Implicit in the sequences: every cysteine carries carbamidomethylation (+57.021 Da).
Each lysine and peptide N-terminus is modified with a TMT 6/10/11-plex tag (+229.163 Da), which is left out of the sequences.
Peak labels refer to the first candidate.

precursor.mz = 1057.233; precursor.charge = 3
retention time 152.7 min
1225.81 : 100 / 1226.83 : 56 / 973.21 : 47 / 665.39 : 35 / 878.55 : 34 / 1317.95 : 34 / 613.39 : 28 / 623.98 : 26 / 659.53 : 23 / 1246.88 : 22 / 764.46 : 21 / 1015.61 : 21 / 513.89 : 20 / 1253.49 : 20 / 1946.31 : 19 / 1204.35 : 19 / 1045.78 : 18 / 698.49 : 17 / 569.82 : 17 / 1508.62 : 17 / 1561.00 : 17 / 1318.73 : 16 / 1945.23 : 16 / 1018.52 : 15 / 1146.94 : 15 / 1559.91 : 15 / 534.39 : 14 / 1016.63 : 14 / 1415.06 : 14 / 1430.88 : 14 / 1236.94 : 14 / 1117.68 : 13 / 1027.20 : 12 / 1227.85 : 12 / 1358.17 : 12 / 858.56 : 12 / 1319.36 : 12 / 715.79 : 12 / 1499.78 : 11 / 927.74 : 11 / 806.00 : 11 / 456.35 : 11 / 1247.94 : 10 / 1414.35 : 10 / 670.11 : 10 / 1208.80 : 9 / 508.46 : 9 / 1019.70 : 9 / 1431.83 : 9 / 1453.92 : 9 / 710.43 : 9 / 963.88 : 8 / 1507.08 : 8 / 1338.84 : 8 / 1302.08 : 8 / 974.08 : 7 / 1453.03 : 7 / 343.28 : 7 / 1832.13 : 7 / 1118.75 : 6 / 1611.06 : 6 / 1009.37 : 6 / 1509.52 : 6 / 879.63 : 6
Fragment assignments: {"y_9": 1225.81, "y_9 iso1": 1226.83, "b_15 2+": 973.21, "y_4": 665.39, "y_6": 878.55, "b_9": 1317.95, "y_9 2+": 613.39, "b_8 2+": 623.98, "b_9 2+": 659.53, "b_8": 1246.88, "y_5": 764.46, "y_7": 1015.61, "b_20 2+": 1253.49, "b_15 iso1": 1946.31, "b_4": 698.49, "b_11 iso1": 1561.00, "b_15": 1945.23, "b_6": 1018.52, "b_18 2+": 1146.94, "b_11": 1559.91, "y_3": 534.39, "y_7 iso1": 1016.63, "b_10": 1430.88, "y_20 2+": 1236.94, "b_7": 1117.68, "y_17 2+": 1027.20, "y_22 2+": 1358.17, "b_5": 858.56, "y_13 2+": 806.00, "b_2": 456.35, "b_8 iso1": 1247.94, "y_23 2+": 1414.35, "y_10 2+": 670.11, "y_9-NH3": 1208.80, "y_7 2+": 508.46, "b_6 iso1": 1019.70, "b_10 iso1": 1431.83, "y_10": 1338.84, "y_11": 1453.03, "b_1": 343.28, "b_14": 1832.13, "b_7 iso1": 1118.75, "y_13": 1611.06, "y_6 iso1": 879.63}
Peptide matches:
1. LLLECCVEALESANLPIHNVMGTK (prob. 99%)
Elemental formula: C132[13C]8H235N33[15N]2O41S3; Bonds covered: 18 of 23; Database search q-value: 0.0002; From protein: Narbonolide/10-deoxymethynolide synthase PikA1 (PAPYR_8948, A0ABQ8U9J5); Location: 1090-1113; Taxon: Paratrimastix pyriformis; Residues the ladder does not order: L3-E4, S12-A13, P16-I17, G22-K24

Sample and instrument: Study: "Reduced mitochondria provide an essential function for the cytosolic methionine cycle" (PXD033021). Organism: Paratrimastix pyriformis. Protein digestion was performed with trypsin. Instrument: Orbitrap Fusion, CID. Low-resolution MS/MS; allow 0.5 m/z on fragment masses.